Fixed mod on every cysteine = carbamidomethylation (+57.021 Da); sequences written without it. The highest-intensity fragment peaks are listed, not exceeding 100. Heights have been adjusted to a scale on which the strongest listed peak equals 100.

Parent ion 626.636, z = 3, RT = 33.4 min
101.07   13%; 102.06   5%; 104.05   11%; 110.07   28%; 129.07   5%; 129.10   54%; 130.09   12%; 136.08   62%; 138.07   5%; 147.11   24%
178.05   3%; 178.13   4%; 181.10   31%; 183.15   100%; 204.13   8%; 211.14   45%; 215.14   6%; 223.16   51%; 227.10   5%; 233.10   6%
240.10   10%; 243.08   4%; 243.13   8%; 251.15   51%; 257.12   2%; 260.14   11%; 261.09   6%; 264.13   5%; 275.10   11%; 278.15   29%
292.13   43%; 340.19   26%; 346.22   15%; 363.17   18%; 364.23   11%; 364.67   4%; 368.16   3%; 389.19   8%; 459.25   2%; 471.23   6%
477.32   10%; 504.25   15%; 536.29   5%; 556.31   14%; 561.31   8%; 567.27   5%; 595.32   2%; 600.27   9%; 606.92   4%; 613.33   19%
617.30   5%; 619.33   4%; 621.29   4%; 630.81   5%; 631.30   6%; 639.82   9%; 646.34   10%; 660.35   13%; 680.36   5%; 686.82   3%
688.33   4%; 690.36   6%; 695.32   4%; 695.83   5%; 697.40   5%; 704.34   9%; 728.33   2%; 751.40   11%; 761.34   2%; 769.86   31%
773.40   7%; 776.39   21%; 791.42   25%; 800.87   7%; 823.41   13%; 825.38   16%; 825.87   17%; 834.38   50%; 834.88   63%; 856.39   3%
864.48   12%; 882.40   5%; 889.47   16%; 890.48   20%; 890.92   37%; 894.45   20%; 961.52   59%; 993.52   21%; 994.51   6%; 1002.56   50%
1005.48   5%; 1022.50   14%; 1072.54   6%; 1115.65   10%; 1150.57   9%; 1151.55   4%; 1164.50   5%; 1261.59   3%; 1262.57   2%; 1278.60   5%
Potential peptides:
1. PLEMEQQQAYRPEMK (0.99)
Modifications: none | Chemical formula: C80H128N22O26S2 | Protein: Heterogeneous nuclear ribonucleoprotein U-like protein 1 (HNRNPUL1, Q9BUJ2) | Protein's organism: Homo sapiens | Precursor neutral mass: 1876.886 Da | Residues the ladder does not order: P12-E13
Interpreted peaks: 101.07 = Imm-Q | 102.06 = Imm-E | 104.05 = Imm-M | 129.10 = y1-H2O | 130.09 = y1-NH3 | 136.08 = Imm-Y | 147.11 = y1 | 183.15 = a2 | 211.14 = b2 | 215.14 = int(LE-CO) | 227.10 = int(PE) | 233.10 = int(EM-CO) | 243.08 = int(EM-H2O) | 243.13 = int(LE) | 257.12 = int(QQ) | 260.14 = y2-H2O | 261.09 = int(EM) | 278.15 = y2 | 340.19 = b3 | 363.17 = int(QAY) | 389.19 = y3-H2O | 471.23 = b4 | 504.25 = y4 | 567.27 = y9-NH3++ | 600.27 = b5 | 630.81 = y10-H2O++ | 631.30 = y10-NH3++ | 639.82 = y10++ | 660.35 = y5 | 695.83 = y11-NH3++ | 704.34 = y11++ | 728.33 = b6 | 761.34 = y12-NH3++ | 769.86 = y12++ | 800.87 = b13++ | 823.41 = y6 | 825.38 = y13-H2O++ | 825.87 = y13-NH3++ | 834.38 = y13++ | 834.88 = y13++ M+1 | 856.39 = b7 | 882.40 = y14-NH3++ | 890.92 = y14++ | 894.45 = y7 | 1005.48 = y8-NH3 | 1022.50 = y8 | 1150.57 = y9 | 1261.59 = y10-NH3

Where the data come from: Organism: Homo sapiens. Recorded for this sample: strain: HEK293T; medium: DMEM with 10% fetal calf serum and 2 mM glutamine; method: Q Exactive, HCD, label-free. Cleavage enzyme: trypsin. Fragmentation mode: HCD.